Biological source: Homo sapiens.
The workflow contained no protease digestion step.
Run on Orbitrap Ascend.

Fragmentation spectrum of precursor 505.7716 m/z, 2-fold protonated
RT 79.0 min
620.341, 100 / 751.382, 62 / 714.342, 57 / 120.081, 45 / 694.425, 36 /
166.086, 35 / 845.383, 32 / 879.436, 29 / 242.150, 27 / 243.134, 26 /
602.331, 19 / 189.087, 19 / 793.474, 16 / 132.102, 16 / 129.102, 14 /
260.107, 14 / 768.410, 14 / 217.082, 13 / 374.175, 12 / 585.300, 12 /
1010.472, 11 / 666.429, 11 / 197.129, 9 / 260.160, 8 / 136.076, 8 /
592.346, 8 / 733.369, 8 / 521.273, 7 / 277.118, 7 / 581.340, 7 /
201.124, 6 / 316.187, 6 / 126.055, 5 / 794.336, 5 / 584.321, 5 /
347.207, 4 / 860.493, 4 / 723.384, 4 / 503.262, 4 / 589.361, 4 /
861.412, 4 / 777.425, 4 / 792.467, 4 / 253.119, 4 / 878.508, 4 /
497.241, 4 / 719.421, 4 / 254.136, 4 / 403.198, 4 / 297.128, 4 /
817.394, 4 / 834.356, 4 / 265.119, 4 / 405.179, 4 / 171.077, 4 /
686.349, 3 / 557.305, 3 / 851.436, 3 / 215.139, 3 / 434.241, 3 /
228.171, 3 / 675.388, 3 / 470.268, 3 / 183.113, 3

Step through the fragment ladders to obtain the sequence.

Taking the precursor at m/z 505.7716 with its charge of 2+, we get a neutral mass of 1009.529 Da.

Reading the b ions from the N-terminus, with a proton (1.007) as the start:
b? 347.207: +346.200 = an open gap
b? 434.241: +87.034 = S
b? 521.273: +87.032 = S
b? 620.341: +99.068 = V
b? 751.382: +131.041 = M
b? 879.436: +128.054 = Q
From the last b ion to the whole peptide (MH+, less water): 113.09 = L/I

Putting the steps together: [346.200]SSVMQL. This is not a full sequence. L stands for leucine or isoleucine, which have the same mass.

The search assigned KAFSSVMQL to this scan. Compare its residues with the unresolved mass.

KAF accounts for the 346.200 gap (calc. 346.200).
Total: 1009.527 Da calculated, 1009.529 Da from the precursor.

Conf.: confident, 99%
Matched peaks:
- imm. F, 120.081
- y1+, 132.102
- b2-NH3+, 183.113
- y2-H2O+, 242.150
- y2-NH3+, 243.134
- int MQ, 260.107
- y2+, 260.160
- b3+, 347.207
- y3-NH3+, 374.175
- int SSVM, 405.179
- b4+, 434.241
- b5-H2O+, 503.262
- b5+, 521.273
- a6+, 592.346
- b6-H2O+, 602.331
- b6+, 620.341
- a7+, 723.384
- b7-H2O+, 733.369
- b7+, 751.382
- b8+, 879.436